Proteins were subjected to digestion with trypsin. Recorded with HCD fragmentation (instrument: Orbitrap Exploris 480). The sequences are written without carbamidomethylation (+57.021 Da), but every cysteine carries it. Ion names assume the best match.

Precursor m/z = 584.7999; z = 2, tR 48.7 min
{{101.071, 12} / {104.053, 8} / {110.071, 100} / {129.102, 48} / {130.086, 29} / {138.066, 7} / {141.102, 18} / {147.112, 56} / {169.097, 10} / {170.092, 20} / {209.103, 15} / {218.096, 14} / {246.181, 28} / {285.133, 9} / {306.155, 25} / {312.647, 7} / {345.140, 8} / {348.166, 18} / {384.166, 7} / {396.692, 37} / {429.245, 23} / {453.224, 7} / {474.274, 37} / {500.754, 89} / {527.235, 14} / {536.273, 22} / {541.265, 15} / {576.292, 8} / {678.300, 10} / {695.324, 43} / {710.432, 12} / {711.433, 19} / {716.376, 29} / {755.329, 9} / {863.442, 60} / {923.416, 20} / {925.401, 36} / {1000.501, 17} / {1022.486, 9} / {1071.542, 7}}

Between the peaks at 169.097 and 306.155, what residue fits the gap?
The separation is 137.058, consistent with histidine (H) at residue mass 137.059.

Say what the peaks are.
147.112: y1+ | 246.181: y2+ | 474.274: y4+ | 716.376: y6+ | 863.442: y7+ | 1000.501: y8+ | 500.754: y8++ | 1071.542: y9+ | 536.273: y9++ | 169.097: b2+ | 306.155: b3+ | 453.224: b4+ | 695.324: b6+ | 348.166: b6++ | 396.692: b7++ | 923.416: b8+ | 1022.486: b9+ | 129.102: y1-H2O+ | 130.086: y1-NH3+ | 678.300: b6-NH3+ | 141.102: a2+ | 209.103: internal AH | 285.133: internal HF | 527.235: internal HFNQ | 101.071: Q immonium | 104.053: M immonium | 110.071: H immonium

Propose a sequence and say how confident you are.
PAHFNQPMVK
Chance of being right: 99%
Other contenders: n/a

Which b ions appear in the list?
b2, b3, b4, b6, b7, b8 and b9.